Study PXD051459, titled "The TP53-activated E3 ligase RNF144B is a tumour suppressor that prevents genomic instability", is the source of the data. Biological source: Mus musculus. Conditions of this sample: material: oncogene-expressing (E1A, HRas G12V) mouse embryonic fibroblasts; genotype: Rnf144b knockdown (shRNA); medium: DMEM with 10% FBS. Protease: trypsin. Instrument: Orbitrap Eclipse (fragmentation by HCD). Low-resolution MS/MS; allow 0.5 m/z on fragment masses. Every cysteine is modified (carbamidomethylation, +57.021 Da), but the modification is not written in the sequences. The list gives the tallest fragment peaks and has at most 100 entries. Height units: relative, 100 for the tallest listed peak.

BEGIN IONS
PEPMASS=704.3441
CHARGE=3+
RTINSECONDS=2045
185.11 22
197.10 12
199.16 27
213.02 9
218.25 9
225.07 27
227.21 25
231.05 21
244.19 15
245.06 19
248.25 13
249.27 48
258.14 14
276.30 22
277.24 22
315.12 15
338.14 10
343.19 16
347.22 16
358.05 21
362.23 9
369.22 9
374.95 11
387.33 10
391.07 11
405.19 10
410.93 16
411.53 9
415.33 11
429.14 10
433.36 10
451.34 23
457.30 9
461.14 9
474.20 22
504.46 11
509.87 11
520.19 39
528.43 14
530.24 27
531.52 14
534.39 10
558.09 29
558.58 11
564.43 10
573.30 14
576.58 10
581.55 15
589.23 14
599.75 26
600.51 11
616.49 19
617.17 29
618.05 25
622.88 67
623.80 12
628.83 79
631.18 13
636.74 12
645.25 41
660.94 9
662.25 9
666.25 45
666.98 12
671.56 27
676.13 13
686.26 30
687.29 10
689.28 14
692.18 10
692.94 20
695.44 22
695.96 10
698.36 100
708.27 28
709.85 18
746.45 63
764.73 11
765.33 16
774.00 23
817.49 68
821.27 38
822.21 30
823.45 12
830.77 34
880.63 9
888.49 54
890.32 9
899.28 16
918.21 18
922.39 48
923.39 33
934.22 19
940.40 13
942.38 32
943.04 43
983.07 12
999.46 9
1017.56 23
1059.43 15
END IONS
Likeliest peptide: LLSHLEETQ[Deamidated]HTISTDEEK
Confidence: 0.98
Calculated mass: 2110.0066 Da | Matched intensity: 25% | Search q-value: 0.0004 | Organism: Mus musculus | Precursor neutral mass: 2110.010 Da
What each peak is:
199.16  a2
227.21  b2
347.22  b6++
405.19  y3
520.19  y4
530.24  y9++
645.25  y11++
698.36  parent-H2O+++
708.27  y6
709.85  y12++
821.27  y7
830.77  y14++
899.28  y15++
922.39  y8
943.04  y16++
983.07  b17++
999.46  y17++
1059.43  y9